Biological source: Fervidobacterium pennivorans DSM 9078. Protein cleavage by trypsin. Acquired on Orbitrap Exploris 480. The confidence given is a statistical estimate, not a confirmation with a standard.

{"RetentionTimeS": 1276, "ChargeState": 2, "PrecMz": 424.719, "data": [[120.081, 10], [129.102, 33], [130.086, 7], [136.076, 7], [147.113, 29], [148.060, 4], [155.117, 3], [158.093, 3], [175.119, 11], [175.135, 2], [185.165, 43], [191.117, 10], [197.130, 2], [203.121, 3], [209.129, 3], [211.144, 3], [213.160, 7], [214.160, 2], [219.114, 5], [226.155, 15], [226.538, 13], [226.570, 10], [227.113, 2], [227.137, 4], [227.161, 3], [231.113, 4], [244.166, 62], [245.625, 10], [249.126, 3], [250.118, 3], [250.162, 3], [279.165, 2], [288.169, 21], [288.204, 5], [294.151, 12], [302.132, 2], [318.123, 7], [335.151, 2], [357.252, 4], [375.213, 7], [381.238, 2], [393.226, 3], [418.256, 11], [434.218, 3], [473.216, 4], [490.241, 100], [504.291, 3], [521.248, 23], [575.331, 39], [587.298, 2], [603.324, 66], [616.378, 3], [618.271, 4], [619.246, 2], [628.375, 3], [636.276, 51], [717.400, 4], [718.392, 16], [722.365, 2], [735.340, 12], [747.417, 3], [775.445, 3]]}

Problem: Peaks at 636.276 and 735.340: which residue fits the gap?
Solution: Observed difference: 99.064. Matching residue: valine (V). Residue mass: 99.068.

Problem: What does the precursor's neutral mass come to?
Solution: (m/z − 1.00728) × 2 = 847.423 Da.

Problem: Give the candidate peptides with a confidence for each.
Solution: LVDSVC(cam)R - near certain, 99%

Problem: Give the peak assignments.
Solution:
  158.093 y1-NH3
  175.119 y1
  185.165 a2
  213.160 b2
  214.160 b2 iso1
  302.132 internal VDS
  318.123 y2-NH3
  335.151 y2
  434.218 y3
  521.248 y4
  618.271 y5-H2O
  619.246 y5-NH3
  636.276 y5
  735.340 y6

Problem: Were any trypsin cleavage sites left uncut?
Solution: No, none.